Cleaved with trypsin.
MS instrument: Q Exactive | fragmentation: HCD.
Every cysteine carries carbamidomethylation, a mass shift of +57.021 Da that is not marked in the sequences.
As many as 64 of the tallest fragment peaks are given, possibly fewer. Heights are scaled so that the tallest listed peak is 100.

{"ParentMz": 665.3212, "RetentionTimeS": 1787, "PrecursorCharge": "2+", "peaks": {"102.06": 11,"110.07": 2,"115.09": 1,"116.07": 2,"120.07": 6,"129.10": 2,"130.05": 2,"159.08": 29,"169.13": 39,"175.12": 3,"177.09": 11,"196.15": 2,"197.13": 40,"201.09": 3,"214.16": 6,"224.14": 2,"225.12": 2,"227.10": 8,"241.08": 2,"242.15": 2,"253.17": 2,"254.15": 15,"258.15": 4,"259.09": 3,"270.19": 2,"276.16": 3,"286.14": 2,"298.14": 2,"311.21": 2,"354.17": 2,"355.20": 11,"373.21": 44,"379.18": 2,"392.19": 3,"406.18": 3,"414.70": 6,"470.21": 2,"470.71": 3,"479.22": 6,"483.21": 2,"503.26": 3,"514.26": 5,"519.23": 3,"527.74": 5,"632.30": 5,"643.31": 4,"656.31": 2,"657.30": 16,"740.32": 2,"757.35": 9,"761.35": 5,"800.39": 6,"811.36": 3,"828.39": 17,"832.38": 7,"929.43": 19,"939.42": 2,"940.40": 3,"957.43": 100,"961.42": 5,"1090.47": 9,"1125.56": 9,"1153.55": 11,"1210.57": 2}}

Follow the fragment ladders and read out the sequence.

The precursor ion (m/z 665.3212, charge 2+) has a neutral mass of 1328.628 Da.

The y ions, taken from the C-terminus, build up from water plus a proton (19.018):
y1 120.07: +101.05 = T
y2 177.09: +57.02 = G
y3 276.16: +99.07 = V
y4 373.21: +97.05 = P
How far from the last y ion to MH+? 956.43 = a gap, not read here

b fragments, read from the N-terminus, starting with one proton (1.007):
b2 270.19: +269.18 = a gap that could be L/I + R
b4 514.26: +244.07 = a gap that could be D + E, or M(+15.99) + P
b5 643.31: +129.05 = E
b6 757.35: +114.04 = N
b7 828.39: +71.04 = A
b8 957.43: +129.04 = E
b10 1153.55: +196.12 = a gap that could be P + V
b11 1210.57: +57.02 = G
MH+ less water exceeds the last b ion by 101.05, corresponding to T

Putting the steps together: [gap 269.18][gap 244.07]ENAEPVGT. This is not a full sequence.

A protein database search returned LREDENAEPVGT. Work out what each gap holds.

- LR: calculated 269.185, observed 269.18
- ED: calculated 244.070, observed 244.07
Calculated mass 1328.621 Da; observed 1328.628 Da.

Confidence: 0.99
Annotated peaks:
  102.06 y1-H2O
  120.07 y1
  159.08 y2-H2O
  169.13 internal PV-CO
  177.09 y2
  197.13 internal PV
  201.09 internal AE
  227.10 internal EP
  253.17 b2-NH3
  254.15 internal PVG
  258.15 y3-H2O
  270.19 b2
  276.16 y3
  298.14 internal AEP
  355.20 y4-H2O
  373.21 y4
  379.18 b6 2+
  406.18 b7-NH3 2+
  414.70 b7 2+
  470.21 b8-H2O 2+
  470.71 b8-NH3 2+
  479.22 b8 2+
  514.26 b4
  519.23 b9-NH3 2+
  527.74 b9 2+
  643.31 b5
  656.31 precursor-H2O 2+
  740.32 b6-NH3
  757.35 b6
  800.39 a7
  811.36 b7-NH3
  828.39 b7
  929.43 a8
  939.42 b8-H2O
  940.40 b8-NH3
  957.43 b8
  1125.56 a10
  1153.55 b10
  1210.57 b11